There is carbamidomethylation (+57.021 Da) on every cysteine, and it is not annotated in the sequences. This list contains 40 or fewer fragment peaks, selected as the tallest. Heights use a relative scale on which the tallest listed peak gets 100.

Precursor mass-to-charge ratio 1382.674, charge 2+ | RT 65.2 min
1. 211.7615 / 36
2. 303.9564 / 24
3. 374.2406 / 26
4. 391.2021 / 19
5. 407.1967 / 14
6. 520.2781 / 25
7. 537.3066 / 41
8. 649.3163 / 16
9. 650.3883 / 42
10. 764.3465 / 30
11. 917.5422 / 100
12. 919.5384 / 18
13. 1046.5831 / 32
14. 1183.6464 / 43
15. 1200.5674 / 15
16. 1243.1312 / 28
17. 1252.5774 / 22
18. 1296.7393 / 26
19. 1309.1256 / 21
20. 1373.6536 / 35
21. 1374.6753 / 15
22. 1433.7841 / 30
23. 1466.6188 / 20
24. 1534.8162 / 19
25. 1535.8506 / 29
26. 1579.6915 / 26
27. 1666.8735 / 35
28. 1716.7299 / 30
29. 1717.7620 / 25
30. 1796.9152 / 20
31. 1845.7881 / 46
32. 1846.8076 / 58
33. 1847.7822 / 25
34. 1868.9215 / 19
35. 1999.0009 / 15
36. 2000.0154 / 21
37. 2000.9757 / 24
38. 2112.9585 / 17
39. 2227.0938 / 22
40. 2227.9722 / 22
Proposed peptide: YDKIEDMAMMTHLHEP(ox)GVLYNLK [90%]
Elemental formula: C122H190N30O37S3 | Theoretical neutral mass: 2763.3070 Da | Bonds covered: 11 of 22 | Neutral mass: 2763.333 Da
Assignments:
374.24  y3
537.31  y4
650.39  y5
919.54  y8
2000.98  y17
407.20  b3
520.28  b4
649.32  b5
764.35  b6
1466.62  b12
1579.69  b13
1716.73  b14
1845.79  b15
1373.65  parent-18(2+)

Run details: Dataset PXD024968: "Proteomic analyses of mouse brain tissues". The sample was taken from Mus musculus. The enzyme used for digestion was trypsin. Acquired on Q Exactive HF with HCD.